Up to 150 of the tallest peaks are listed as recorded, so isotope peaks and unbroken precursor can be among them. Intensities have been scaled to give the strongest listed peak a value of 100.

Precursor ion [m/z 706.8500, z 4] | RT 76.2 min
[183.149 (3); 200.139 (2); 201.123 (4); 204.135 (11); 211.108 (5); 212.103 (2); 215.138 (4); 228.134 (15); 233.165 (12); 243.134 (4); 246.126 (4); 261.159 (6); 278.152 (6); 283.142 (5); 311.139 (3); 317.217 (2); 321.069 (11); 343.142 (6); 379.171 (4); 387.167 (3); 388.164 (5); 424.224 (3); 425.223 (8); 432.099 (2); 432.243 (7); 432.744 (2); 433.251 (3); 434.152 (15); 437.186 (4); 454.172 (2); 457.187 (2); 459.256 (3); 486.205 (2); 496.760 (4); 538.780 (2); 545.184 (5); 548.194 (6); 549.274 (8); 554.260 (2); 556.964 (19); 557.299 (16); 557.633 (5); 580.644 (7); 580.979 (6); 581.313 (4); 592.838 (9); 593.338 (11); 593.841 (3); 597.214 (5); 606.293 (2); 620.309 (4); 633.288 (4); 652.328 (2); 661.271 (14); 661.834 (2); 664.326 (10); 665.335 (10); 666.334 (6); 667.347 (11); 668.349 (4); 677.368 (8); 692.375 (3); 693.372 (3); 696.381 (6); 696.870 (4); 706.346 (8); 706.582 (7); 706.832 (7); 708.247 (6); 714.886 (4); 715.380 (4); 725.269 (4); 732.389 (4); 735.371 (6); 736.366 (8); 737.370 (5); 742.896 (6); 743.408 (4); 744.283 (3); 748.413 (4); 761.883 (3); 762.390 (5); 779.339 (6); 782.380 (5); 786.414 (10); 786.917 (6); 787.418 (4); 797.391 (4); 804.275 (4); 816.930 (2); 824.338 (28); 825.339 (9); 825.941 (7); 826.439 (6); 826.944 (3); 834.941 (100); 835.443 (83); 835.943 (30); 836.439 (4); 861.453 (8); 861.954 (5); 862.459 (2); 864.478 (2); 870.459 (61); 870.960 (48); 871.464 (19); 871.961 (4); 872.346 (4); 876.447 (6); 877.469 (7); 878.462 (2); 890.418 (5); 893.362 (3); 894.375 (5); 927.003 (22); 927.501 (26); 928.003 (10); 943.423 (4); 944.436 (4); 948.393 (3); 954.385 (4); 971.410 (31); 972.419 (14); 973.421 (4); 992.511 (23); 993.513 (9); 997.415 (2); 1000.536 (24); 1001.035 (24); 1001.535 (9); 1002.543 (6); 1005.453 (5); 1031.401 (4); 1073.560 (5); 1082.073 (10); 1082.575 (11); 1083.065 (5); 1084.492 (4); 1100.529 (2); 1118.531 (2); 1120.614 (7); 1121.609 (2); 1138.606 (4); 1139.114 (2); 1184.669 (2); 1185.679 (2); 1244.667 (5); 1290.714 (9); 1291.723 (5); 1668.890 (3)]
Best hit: VQC(+57.02)C(+57.02)LYFIAPSGHGLKPLDIEFMK picked at isotope +1 0.90
Molecular formula: C129H199N31O34S3 | Calculated monoisotopic mass: 2822.3958 Da | Organism: Homo sapiens | Observed mass: 2823.371 Da (M+1 peak) | Residues the ladder does not order: V1-Q2, G12-H13, G14-L15, P17-L18, M23-K24
Assignments: 200.139 a2; 211.108 b2-NH3; 215.138 int IE-CO; 228.134 b2; 233.165 int FI-CO; 243.134 int IE; 261.159 int FI; 278.152 y2; 283.142 int YF-CO; 311.139 int YF; 321.069 int C(+57.02)C(+57.02); 379.171 int PSGH; 388.164 b3; 424.224 int LYF; 425.223 y3; 434.152 int C(+57.02)C(+57.02)L; 437.186 int C(+57.02)LY; 496.760 y8++; 548.194 b4; 549.274 int PSGHGL; 554.260 y4; 556.964 y15+++; 557.299 y15+++ isotope; 557.633 y15+++ 2nd isotope; 580.644 y16+++; 580.979 y16+++ isotope; 581.313 y16+++ 2nd isotope; 597.214 int C(+57.02)C(+57.02)LY; 633.288 a5; 661.271 b5; 667.347 y5; 668.349 y5 isotope; 742.896 y13++; 782.380 y6; 786.414 y14++; 786.917 y14++ isotope; 787.418 y14++ 2nd isotope; 824.338 b6; 825.339 b6 isotope; 825.941 y15-H2O++; 826.439 y15-H2O++ isotope; 826.944 y15-H2O++ 2nd isotope; 834.941 y15++; 835.443 y15++ isotope; 835.943 y15++ 2nd isotope; 836.439 y15++ 3rd isotope; 861.453 y16-H2O++; 861.954 y16-H2O++ isotope; 862.459 y16-H2O++ 2nd isotope; 870.459 y16++; 870.960 y16++ isotope; 871.464 y16++ 2nd isotope; 871.961 y16++ 3rd isotope; 927.003 y17++; 927.501 y17++ isotope; 928.003 y17++ 2nd isotope; 954.385 b7-NH3; 971.410 b7; 972.419 b7 isotope; 973.421 b7 2nd isotope; 992.511 y8; 993.513 y8 isotope; 1000.536 y18++; 1001.035 y18++ isotope; 1001.535 y18++ 2nd isotope; 1073.560 y19-NH3++; 1082.073 y19++; 1082.575 y19++ isotope; 1084.492 b8; 1120.614 y9; 1121.609 y9 isotope; 1138.606 y20++; 1139.114 y20++ isotope; 1290.714 y11; 1291.723 y11 isotope; 1668.890 y15

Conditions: The sample material stems from Homo sapiens. The sample: material: exosomes (extracellular vesicles) from AML blasts; clinical group: acute myeloid leukemia; method: LC-MS/MS, Q Exactive. The digestion used trypsin. Note that fragmentation was by HCD.